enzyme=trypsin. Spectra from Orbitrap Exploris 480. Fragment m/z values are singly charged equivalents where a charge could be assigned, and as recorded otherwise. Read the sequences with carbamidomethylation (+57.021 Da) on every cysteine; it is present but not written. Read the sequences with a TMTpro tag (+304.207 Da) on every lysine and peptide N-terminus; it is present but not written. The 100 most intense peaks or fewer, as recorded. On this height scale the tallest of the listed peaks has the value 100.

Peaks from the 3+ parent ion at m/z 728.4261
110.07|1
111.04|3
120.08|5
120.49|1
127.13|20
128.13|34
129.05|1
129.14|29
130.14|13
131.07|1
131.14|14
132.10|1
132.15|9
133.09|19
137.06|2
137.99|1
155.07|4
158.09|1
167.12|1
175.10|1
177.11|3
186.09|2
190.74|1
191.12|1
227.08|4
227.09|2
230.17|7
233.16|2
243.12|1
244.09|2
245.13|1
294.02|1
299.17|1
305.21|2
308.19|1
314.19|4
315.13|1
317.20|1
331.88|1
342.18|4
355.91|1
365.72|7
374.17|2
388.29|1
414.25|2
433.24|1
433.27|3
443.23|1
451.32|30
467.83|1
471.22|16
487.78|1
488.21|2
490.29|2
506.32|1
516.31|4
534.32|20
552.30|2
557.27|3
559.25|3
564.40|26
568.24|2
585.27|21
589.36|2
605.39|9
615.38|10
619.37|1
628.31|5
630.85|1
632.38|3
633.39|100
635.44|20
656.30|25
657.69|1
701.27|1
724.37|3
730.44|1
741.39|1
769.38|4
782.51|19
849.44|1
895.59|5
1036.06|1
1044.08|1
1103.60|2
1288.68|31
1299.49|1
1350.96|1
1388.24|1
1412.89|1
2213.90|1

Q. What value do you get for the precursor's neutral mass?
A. The calculation (m/z − 1.00728) × 3 returns 2182.256 Da.

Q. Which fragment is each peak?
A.
451.32 → y1
564.40 → y2
635.44 → y3
782.51 → y4
895.59 → y5
433.27 → b2
534.32 → b3
633.39 → b4
730.44 → b5
1103.60 → b8
1288.68 → b10
516.31 → b3-18
615.38 → b4-18
506.32 → a3
605.39 → a4
158.09 → internal-NA-28
186.09 → internal-NA
244.09 → internal-EN
245.13 → internal-PF
299.17 → internal-NAL
315.13 → internal-ENA
342.18 → internal-PPF
374.17 → internal-PFE
471.22 → internal-PPFE
488.21 → internal-PFEN
559.25 → internal-PFENA
585.27 → internal-PPFEN
656.30 → internal-PPFENA
120.08 → immonium F
305.21 → intact tag
127.13 → reporter ion
128.13 → reporter ion
129.14 → reporter ion
130.14 → reporter ion
131.14 → reporter ion
132.15 → reporter ion

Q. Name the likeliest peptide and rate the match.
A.
  GATVPPFENALFALK | 99%

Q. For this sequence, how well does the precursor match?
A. Calculated m/z: 728.4289; error: -3.8 ppm.

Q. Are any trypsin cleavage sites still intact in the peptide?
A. Count: 0.

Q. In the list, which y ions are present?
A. y1, y2, y3, y4 and y5.